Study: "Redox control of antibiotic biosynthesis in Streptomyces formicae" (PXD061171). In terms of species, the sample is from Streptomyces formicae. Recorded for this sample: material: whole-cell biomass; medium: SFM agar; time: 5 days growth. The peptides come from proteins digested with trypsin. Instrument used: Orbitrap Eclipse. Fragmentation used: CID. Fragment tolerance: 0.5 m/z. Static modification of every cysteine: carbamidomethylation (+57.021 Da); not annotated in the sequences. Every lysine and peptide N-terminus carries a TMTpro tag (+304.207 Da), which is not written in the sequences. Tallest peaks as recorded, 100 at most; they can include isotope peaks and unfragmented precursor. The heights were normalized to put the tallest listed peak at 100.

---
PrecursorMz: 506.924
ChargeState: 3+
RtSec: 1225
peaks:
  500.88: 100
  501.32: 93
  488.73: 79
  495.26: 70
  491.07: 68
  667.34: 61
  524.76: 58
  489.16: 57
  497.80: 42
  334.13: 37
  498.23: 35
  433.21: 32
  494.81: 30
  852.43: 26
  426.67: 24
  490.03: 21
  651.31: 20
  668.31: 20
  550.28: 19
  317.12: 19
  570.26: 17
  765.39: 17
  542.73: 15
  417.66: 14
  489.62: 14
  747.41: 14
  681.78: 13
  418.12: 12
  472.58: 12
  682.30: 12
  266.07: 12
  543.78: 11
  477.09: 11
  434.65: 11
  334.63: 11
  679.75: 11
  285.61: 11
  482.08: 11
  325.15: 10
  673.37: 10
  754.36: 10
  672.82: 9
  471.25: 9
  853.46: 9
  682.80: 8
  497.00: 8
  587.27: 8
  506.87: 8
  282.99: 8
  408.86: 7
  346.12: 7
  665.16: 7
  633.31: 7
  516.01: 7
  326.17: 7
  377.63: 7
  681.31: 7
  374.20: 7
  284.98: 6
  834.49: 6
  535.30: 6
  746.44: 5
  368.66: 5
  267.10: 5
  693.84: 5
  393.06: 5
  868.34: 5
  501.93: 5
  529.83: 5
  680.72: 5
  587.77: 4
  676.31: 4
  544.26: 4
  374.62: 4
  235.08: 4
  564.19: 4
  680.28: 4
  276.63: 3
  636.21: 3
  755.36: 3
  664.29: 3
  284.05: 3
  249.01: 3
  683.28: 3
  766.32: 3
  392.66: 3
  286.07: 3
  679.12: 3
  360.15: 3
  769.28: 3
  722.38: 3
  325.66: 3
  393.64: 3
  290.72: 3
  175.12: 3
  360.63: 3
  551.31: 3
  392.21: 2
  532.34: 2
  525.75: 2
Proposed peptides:
#1 SSATNSPHSGNR - 99%
Theoretical neutral mass: 1517.7507 Da
Share of listed intensity explained: 33%
Cleavages seen: 9 of 11
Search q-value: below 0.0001
Observed mass: 1517.750 Da
Matched peaks:
| m/z | ion |
|---|---|
| 175.12 | y1+ |
| 285.61 | y5++ |
| 334.13 | y6++ |
| 346.12 | y3+ |
| 377.63 | y7++ |
| 392.21 | b1+ |
| 426.67 | b6++ |
| 433.21 | y4+ |
| 434.65 | y8++ |
| 500.88 | precursor-H2O+++ |
| 532.34 | b3-H2O+ |
| 550.28 | b3+ |
| 551.31 | b3+ M+1 |
| 570.26 | y5+ |
| 587.27 | b9++ |
| 633.31 | b4-H2O+ |
| 651.31 | b4+ |
| 667.34 | y6+ |
| 668.31 | y6+ M+1 |
| 672.82 | b11++ |
| 747.41 | b5-H2O+ |
| 754.36 | y7+ |
| 755.36 | y7+ M+1 |
| 765.39 | b5+ |
| 766.32 | b5+ M+1 |
| 852.43 | b6+ |
| 853.46 | b6+ M+1 |
| 868.34 | y8+ |